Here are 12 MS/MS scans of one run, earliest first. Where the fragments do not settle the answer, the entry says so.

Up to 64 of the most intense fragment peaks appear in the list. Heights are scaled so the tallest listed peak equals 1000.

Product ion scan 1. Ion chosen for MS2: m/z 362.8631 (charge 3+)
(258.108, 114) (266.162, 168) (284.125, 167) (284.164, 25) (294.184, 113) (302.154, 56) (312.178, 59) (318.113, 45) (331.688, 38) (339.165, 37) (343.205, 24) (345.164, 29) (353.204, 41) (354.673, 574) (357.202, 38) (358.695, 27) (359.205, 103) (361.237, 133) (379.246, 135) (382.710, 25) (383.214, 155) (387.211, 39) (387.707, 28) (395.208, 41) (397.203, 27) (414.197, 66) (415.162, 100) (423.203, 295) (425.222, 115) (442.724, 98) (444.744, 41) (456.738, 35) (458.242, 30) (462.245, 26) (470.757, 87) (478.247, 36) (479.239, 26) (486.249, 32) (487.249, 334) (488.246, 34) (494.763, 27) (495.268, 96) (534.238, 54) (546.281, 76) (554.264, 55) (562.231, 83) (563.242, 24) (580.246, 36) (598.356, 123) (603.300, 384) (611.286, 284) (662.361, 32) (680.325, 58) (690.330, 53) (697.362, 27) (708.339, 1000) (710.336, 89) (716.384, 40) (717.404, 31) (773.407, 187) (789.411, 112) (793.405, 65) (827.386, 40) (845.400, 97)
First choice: IAEGLGYAHR
Est. probability: 99%
Other candidates: none close
Calculated monoisotopic mass: 1085.5618 Da
Peak identities: 258.108 [internal AEG] | 302.154 [y5 2+] | 312.178 [y2] | 358.695 [y6 2+] | 383.214 [y3] | 387.211 [y7 2+] | 442.724 [y8-H2O 2+] | 456.738 [b9 2+] | 478.247 [y9-H2O 2+] | 487.249 [y9 2+] | 546.281 [y4] | 603.300 [y5] | 716.384 [y6] | 773.407 [y7]
Likely interfering peptide: IKHPGEMFK (3+, m/z 362.86): 294.184 [y2] | 379.246 [b3] | 425.222 [y3] | 554.264 [y4] | 611.286 [y5] | 662.361 [b6] | 708.339 [y6] | 793.405 [b7] | 845.400 [y7]

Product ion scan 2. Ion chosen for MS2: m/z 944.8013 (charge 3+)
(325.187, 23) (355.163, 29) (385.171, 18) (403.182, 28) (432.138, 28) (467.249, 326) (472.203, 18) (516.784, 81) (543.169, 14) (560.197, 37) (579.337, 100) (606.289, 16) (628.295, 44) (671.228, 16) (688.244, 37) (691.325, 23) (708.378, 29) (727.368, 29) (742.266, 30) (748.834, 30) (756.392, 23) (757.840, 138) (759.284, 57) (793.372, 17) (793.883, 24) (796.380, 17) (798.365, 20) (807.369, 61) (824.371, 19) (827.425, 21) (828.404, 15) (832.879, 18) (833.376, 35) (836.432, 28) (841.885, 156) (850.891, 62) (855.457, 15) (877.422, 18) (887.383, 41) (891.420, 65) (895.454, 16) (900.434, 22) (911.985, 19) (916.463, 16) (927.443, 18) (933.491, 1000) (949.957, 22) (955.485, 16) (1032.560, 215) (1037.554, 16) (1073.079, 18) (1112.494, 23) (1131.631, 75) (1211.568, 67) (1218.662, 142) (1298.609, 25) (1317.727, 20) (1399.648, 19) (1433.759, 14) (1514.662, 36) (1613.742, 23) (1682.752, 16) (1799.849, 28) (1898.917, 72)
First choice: DSNDGAQAKPQVSTDVSVVPQEPHVAR with an M+1 precursor
Est. probability: 99%
Other candidates: none close
Calculated monoisotopic mass: 2830.3846 Da
Peak identities: 325.187 [internal PQV] | 355.163 [internal PQE] | 403.182 [internal VSTD] | 432.138 [b4] | 467.249 [y8 2+] | 516.784 [y9 2+] | 543.169 [b6-NH3] | 560.197 [b6] | 579.337 [y5] | 606.289 [b12 2+] | 628.295 [internal PQVSTD] | 671.228 [b7-NH3] | 688.244 [b7] | 691.325 [b14-H2O 2+] | 708.378 [y6] | 742.266 [b8-NH3] | 748.834 [b15-H2O 2+] | 757.840 [b15 2+] | 759.284 [b8] | 798.365 [b16-H2O 2+] | 807.369 [b16 2+] | 836.432 [y7] | 841.885 [b17-H2O 2+] | 850.891 [b17 2+] | 887.383 [b9] | 891.420 [b18-H2O 2+] | 900.434 [b18 2+] | 916.463 [y8-NH3] | 933.491 [y8] | 949.957 [b19 2+] | 1032.560 [y9] | 1112.494 [b11] | 1131.631 [y10] | 1211.568 [b12] | 1218.662 [y11] | 1298.609 [b13] | 1317.727 [y12] | 1399.648 [b14] | 1514.662 [b15] | 1613.742 [b16] | 1682.752 [b17-H2O] | 1799.849 [b18] | 1898.917 [b19]

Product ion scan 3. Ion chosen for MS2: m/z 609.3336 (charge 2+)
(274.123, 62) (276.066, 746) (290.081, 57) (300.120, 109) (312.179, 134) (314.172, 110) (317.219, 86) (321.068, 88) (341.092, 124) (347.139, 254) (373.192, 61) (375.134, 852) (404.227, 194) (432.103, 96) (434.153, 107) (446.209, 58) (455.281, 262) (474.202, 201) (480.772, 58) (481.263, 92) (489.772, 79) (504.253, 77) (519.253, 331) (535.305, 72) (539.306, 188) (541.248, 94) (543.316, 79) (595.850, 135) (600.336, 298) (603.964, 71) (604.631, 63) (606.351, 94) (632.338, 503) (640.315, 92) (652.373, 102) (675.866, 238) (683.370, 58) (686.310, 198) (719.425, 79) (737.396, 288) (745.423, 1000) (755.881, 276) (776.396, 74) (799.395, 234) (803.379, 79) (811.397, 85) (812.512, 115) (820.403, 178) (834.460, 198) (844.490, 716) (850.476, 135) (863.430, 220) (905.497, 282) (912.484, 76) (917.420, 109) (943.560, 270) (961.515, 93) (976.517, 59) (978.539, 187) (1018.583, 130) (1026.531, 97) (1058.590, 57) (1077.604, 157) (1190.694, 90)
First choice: GIAISSSMGPGIK
Est. probability: 65%
Other candidates: anything else (confidence 35%)
Peak identities: 317.219 [y3] | 600.336 [precursor-H2O 2+] | 776.396 [y8] | 863.430 [y9] | 976.517 [y10]

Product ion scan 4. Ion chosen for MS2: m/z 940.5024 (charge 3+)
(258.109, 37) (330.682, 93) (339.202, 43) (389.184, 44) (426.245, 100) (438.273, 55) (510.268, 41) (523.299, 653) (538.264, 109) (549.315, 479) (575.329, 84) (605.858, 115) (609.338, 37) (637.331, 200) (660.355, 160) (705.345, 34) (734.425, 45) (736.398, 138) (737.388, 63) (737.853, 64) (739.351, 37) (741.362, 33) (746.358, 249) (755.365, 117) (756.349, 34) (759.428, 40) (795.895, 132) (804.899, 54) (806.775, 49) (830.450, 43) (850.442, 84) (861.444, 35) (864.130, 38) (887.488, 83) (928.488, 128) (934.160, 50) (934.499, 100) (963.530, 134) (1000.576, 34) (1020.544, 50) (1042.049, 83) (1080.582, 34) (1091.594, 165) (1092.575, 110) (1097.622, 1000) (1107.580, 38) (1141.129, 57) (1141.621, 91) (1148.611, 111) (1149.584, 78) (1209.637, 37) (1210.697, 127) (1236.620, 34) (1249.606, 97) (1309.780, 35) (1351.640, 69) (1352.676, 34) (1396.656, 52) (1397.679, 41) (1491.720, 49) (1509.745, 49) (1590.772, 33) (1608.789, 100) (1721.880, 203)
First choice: LDTAHVVNLGSEDGTVIPLGAVHPPPGR with an M+1 precursor
Est. probability: 99%
Other candidates: none close
Calculated monoisotopic mass: 2817.4773 Da
Peak identities: 330.682 [y6 2+] | 339.202 [internal PLGA] | 426.245 [y4] | 438.273 [internal PLGAV] | 510.268 [a5] | 523.299 [y5] | 538.264 [b5] | 549.315 [y11 2+] | 575.329 [internal PLGAVH] | 605.858 [y12 2+] | 609.338 [a6] | 637.331 [b6] | 660.355 [y6] | 734.425 [y15 2+] | 736.398 [b7] | 746.358 [b15-H2O 2+] | 755.365 [b15 2+] | 759.428 [y7] | 795.895 [b16-H2O 2+] | 804.899 [b16 2+] | 830.450 [y8] | 850.442 [b8] | 861.444 [b17 2+] | 864.130 [y26 3+] | 887.488 [y9] | 928.488 [y19 2+] | 934.160 [precursor-H2O 3+] | 934.499 [precursor-NH3 3+] | 963.530 [b9] | 1000.576 [y10] | 1020.544 [b10] | 1042.049 [y21 2+] | 1080.582 [y11-NH3] | 1091.594 [y22 2+] | 1097.622 [y11] | 1107.580 [b11] | 1141.129 [y23 2+] | 1141.621 [y23 2+ 13C] | 1148.611 [b23 2+] | 1209.637 [y24 2+] | 1210.697 [y12] | 1236.620 [b12] | 1309.780 [y13] | 1351.640 [b13] | 1491.720 [b15-H2O] | 1509.745 [b15] | 1590.772 [b16-H2O] | 1608.789 [b16] | 1721.880 [b17]

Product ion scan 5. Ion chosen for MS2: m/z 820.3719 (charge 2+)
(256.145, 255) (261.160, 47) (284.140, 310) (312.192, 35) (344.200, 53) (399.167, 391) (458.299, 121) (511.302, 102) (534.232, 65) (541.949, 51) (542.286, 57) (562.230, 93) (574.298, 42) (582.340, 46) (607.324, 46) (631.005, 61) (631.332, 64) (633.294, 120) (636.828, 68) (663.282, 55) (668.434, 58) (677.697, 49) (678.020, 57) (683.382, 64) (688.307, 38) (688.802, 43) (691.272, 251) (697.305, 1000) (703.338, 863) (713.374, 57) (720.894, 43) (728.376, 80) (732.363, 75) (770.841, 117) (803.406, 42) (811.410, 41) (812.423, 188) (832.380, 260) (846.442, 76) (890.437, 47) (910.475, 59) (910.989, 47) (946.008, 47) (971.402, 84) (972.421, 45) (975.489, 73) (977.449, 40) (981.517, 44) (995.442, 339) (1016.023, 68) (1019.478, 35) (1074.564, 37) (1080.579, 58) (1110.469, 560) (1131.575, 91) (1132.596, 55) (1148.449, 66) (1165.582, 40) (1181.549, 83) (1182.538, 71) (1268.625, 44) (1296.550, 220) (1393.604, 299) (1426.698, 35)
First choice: VFPWDYEPSTGDAR
Est. probability: 99%
Other candidates: none close
Calculated monoisotopic mass: 1638.7314 Da; Cleavage: one end was not made by the enzyme
Peak identities: 256.145 [internal PW-CO] | 284.140 [internal PW] | 344.200 [b3] | 399.167 [internal PWD] | 562.230 [internal PWDY] | 688.307 [y12-H2O 2+] | 691.272 [internal PWDYE] | 697.305 [y12 2+] | 703.338 [y7] | 770.841 [y13 2+] | 832.380 [y8] | 995.442 [y9] | 1110.469 [y10] | 1296.550 [y11] | 1393.604 [y12]

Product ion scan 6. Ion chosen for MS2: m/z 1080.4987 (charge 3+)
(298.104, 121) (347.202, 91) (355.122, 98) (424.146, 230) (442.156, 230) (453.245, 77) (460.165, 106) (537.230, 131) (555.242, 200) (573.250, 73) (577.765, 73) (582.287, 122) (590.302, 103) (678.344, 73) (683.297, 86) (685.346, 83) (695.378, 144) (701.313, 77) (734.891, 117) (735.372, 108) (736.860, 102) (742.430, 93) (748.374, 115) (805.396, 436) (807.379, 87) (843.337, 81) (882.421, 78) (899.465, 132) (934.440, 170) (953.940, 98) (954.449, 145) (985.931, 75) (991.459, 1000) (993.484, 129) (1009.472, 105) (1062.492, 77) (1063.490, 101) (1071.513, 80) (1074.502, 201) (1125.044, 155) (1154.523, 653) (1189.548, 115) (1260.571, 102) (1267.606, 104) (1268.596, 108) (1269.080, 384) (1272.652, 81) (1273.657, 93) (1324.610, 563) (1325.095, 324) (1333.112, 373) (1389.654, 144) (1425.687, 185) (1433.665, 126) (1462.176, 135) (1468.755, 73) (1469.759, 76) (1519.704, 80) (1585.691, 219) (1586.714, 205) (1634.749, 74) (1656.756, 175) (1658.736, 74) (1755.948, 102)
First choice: EAN[Deamidated]GSIQC[Carbamidomethyl]QTLQHLAC[Carbamidomethyl]TGLYGEGGTGWATR with an M+2 precursor
Est. probability: 90%
Other candidates: none close
Calculated monoisotopic mass: 3236.4615 Da
Peak identities: 298.104 [b3-H2O] | 347.202 [y3] | 355.122 [b4-H2O] | 442.156 [b5-H2O] | 460.165 [b5] | 555.242 [b6-H2O] | 573.250 [b6] | 577.765 [y11 2+] | 590.302 [y5] | 683.297 [b7-H2O] | 701.313 [b7] | 748.374 [y7] | 805.396 [y8] | 843.337 [b8-H2O] | 934.440 [y9] | 953.940 [y18 2+] | 954.449 [y18 2+ 13C] | 985.931 [b18 2+] | 991.459 [y10] | 1009.472 [y19-NH3 2+] | 1074.502 [y20 2+] | 1125.044 [y21 2+] | 1154.523 [y11] | 1260.571 [y23-NH3 2+] | 1267.606 [y12] | 1269.080 [y23 2+] | 1324.610 [y13] | 1333.112 [y24 2+] | 1389.654 [y25 2+] | 1425.687 [y14] | 1585.691 [y15] | 1634.749 [b15-H2O] | 1656.756 [y16]

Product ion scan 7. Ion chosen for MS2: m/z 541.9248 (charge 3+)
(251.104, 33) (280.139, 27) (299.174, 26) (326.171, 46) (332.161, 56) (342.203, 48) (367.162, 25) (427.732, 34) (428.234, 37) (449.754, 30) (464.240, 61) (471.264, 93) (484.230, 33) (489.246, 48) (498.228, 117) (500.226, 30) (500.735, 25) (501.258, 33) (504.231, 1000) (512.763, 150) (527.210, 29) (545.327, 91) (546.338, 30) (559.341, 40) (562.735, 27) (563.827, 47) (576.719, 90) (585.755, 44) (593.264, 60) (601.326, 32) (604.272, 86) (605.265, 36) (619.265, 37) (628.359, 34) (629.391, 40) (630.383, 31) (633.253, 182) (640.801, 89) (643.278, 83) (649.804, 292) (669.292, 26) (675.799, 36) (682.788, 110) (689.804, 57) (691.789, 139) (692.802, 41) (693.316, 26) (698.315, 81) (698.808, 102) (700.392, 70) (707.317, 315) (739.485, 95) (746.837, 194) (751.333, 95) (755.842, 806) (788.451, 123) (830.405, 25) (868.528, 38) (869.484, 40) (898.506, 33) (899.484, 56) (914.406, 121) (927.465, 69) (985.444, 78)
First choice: LPDLGEGVMEGELVK + a calcium ion in place of two protons (+37.947 Da) (site open)
Est. probability: 40%
Other candidates: anything else (confidence 60%)
Peak identities: 326.171 [b3] | 342.203 [internal ELV] | 500.226 [y9 2+] | 504.231 [y14 3+] | 545.327 [y5] | 593.264 [y11 2+] | 640.801 [y12-H2O 2+] | 649.804 [y12 2+] | 698.315 [y13-H2O 2+] | 698.808 [y13-NH3 2+] | 707.317 [y13 2+] | 746.837 [y14-H2O 2+] | 755.842 [y14 2+]

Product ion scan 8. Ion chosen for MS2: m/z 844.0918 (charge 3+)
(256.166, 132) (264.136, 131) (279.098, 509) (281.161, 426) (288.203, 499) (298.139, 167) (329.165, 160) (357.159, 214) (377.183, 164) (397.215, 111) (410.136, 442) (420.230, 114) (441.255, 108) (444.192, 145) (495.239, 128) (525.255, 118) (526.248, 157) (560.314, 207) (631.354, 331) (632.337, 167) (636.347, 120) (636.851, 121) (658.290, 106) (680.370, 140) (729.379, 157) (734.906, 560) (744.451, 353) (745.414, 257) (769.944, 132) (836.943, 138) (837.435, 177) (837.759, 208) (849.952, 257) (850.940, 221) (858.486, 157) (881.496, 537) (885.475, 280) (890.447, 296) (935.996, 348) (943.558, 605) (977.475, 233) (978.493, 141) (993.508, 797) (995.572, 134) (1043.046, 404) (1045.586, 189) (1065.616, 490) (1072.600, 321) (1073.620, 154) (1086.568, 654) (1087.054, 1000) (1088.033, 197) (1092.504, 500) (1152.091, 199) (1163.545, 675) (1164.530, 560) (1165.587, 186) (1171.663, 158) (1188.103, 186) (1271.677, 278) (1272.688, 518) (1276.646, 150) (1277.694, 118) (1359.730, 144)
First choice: GPAMSVDTAC[Carbamidomethyl]SSSLVALHLAGQSLR with an M+2 precursor
Est. probability: 99%
Other candidates: none close
Calculated monoisotopic mass: 2527.2523 Da
Peak identities: 288.203 [y2] | 329.165 [a4] | 357.159 [b4] | 441.255 [y8 2+] | 444.192 [b5] | 525.255 [b6-H2O] | 560.314 [y5] | 631.354 [y6] | 658.290 [b7] | 769.944 [y15 2+] | 837.435 [precursor-H2O 3+] | 837.759 [precursor-NH3 3+] | 849.952 [y16 2+] | 881.496 [y8] | 885.475 [y17 2+] | 935.996 [y18 2+] | 993.508 [y19 2+] | 1043.046 [y20 2+] | 1065.616 [y10] | 1086.568 [y21 2+] | 1152.091 [y22 2+]

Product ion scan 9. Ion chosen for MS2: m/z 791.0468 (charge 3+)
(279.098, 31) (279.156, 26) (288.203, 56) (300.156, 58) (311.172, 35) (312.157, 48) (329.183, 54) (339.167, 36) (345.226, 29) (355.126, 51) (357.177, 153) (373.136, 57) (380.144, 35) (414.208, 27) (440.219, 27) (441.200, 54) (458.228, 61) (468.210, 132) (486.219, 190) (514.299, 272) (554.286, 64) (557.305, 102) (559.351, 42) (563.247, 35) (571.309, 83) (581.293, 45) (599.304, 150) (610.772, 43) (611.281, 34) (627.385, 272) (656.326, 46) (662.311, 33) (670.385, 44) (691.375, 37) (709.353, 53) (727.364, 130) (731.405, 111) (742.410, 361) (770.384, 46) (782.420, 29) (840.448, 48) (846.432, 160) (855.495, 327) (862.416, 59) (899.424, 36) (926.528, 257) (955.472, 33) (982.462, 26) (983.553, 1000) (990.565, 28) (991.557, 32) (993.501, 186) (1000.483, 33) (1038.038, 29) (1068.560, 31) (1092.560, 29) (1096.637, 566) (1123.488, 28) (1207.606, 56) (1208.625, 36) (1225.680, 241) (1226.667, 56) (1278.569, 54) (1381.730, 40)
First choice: VWQQEVETYDVFDGDTLLGR with an M+1 precursor
Est. probability: 99%
Other candidates: none close
Calculated monoisotopic mass: 2369.1176 Da
Peak identities: 329.183 [y6-NH3 2+] | 345.226 [y3] | 414.208 [b3] | 559.351 [y5] | 727.364 [y13-H2O 2+] | 731.405 [y7] | 770.384 [b6] | 846.432 [y8] | 899.424 [b7] | 982.462 [b8-H2O] | 993.501 [y9] | 1000.483 [b8] | 1092.560 [y10] | 1207.606 [y11] | 1278.569 [b10]

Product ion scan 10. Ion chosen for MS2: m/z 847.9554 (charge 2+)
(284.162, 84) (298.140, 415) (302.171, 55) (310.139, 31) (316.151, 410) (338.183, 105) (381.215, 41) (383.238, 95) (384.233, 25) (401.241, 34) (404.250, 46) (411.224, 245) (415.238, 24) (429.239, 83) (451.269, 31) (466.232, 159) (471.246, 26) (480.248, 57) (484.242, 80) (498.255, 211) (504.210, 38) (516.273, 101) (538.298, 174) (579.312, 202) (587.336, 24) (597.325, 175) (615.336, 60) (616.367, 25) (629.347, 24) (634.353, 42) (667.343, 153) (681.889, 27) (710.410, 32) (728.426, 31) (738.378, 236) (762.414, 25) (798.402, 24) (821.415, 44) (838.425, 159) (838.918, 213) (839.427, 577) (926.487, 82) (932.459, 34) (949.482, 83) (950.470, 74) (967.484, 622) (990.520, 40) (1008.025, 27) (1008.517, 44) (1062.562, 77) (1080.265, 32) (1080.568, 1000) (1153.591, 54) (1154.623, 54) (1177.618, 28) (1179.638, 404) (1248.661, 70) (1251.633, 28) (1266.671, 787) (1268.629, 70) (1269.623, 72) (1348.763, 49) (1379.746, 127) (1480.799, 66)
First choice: DVTLSVLQTAESLYR
Est. probability: 99%
Other candidates: none close
Calculated monoisotopic mass: 1693.8887 Da; Cleavage: one end was not made by the enzyme
Peak identities: 284.162 [internal TLS-H2O] | 298.140 [b3-H2O] | 302.171 [internal TLS] | 316.151 [b3] | 338.183 [y2] | 401.241 [a4] | 411.224 [b4-H2O] | 429.239 [b4] | 451.269 [y3] | 484.242 [y8 2+] | 498.255 [b5-H2O] | 538.298 [y4] | 587.336 [a6] | 597.325 [b6-H2O] | 615.336 [b6] | 667.343 [y5] | 710.410 [b7-H2O] | 728.426 [b7] | 738.378 [y6] | 821.415 [y7-H2O] | 839.427 [y7] | 949.482 [y8-H2O] | 967.484 [y8] | 1062.562 [y9-H2O] | 1080.568 [y9] | 1179.638 [y10] | 1248.661 [y11-H2O] | 1266.671 [y11] | 1379.746 [y12] | 1480.799 [y13]

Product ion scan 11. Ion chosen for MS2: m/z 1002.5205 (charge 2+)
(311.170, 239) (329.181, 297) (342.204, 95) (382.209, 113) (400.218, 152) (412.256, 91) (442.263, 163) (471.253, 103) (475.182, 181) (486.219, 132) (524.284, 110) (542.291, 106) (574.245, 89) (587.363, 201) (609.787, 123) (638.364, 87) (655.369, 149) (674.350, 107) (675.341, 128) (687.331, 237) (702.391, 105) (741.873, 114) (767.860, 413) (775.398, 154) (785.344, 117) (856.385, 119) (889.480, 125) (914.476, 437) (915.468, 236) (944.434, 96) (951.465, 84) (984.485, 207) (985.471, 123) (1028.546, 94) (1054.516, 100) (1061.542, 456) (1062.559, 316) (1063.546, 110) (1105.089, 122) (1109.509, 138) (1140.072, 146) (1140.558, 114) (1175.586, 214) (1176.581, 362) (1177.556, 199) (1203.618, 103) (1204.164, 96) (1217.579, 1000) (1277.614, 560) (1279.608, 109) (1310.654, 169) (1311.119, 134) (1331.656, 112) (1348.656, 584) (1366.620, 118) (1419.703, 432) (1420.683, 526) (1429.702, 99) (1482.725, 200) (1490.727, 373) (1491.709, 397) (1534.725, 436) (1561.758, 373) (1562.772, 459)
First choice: LSQIAAAATDFPDDWLLR with an M+1 precursor
Est. probability: 99%
Other candidates: none close
Calculated monoisotopic mass: 2002.0160 Da
Peak identities: 311.170 [b3-H2O] | 329.181 [b3] | 400.218 [internal SQIA] | 442.263 [b4] | 475.182 [internal DFPD] | 587.363 [y4] | 655.369 [b7] | 702.391 [y5] | 914.476 [y7] | 1061.542 [y8] | 1176.581 [y9] | 1277.614 [y10] | 1348.656 [y11] | 1419.703 [y12] | 1490.727 [y13] | 1561.758 [y14] | 1562.772 [y14 13C]

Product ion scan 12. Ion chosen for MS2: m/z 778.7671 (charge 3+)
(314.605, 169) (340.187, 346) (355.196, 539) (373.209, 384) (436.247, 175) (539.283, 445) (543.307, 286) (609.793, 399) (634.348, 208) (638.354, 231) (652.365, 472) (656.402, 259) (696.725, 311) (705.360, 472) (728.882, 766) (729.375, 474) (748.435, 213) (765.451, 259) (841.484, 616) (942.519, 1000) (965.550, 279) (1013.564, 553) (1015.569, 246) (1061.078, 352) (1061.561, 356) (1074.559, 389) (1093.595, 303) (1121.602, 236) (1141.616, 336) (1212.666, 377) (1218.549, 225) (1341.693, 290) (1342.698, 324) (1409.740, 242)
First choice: NLPELAQLLEAQATGQLAVEPK with an M+1 precursor
Est. probability: 90%
Other candidates: none close
Calculated monoisotopic mass: 2332.2638 Da
Peak identities: 340.187 [internal LPE] | 355.196 [y3-H2O] | 373.209 [y3] | 539.283 [internal PELAQ] | 543.307 [y5] | 638.354 [b6] | 652.365 [internal PELAQL] | 656.402 [y6] | 841.484 [y8] | 942.519 [y9] | 1013.564 [y10] | 1121.602 [b10] | 1141.616 [y11] | 1212.666 [y12] | 1341.693 [y13] | 1342.698 [y13 13C]

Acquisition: The sample was prepared from Myxococcus xanthus DK 1622. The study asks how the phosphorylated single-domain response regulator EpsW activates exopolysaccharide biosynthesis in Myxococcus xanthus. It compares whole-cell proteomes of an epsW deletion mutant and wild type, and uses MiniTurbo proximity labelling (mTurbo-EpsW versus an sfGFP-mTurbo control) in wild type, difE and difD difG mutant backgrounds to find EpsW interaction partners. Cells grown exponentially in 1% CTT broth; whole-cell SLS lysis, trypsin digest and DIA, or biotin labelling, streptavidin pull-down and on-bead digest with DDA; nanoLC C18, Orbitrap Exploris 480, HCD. The sample: strain: DK1622 background; material: cells. Enzymatic digestion was performed using trypsin. How were the spectra acquired? On Orbitrap Exploris 480, using HCD.